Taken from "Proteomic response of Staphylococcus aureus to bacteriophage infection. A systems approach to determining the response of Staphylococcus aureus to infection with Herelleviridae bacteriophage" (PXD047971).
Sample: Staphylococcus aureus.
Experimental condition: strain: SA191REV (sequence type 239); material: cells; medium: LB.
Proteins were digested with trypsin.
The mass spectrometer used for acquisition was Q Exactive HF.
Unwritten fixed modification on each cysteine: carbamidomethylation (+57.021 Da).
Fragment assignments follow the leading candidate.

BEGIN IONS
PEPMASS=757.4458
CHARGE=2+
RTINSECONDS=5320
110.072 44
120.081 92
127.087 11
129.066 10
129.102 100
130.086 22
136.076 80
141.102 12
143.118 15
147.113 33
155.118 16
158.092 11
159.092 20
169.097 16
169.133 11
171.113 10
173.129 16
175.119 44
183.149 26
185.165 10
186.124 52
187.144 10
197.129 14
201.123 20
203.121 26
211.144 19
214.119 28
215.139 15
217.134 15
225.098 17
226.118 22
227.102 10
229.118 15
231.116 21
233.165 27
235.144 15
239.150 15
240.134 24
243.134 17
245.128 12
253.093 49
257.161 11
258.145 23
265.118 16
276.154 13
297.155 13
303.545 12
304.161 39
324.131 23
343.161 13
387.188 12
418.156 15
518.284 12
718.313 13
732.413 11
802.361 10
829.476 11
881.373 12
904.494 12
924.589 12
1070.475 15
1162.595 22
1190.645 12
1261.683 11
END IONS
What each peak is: 147.11 y_1+ +K; 276.15 y_2+ +E; 518.28 y_4+ +LE; 732.41 y_6+ +TL; 257.16 b_2+ +KQ; 129.10 y_1-H2O+; 130.09 y_1-NH3+; 258.15 y_2-H2O+; 387.19 y_3-H2O+; 239.15 b_2-H2O+; 240.13 b_2-NH3+
Putative peptide: KQIEAVLTLLEEK
Confidence: 0.90
Formula: C68H120N16O22
Calculated monoisotopic mass: 1512.8763 Da
Precursor error: +0.5 ppm
Share of listed intensity explained: 20%
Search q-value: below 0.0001
Measured neutral mass: 1512.877 Da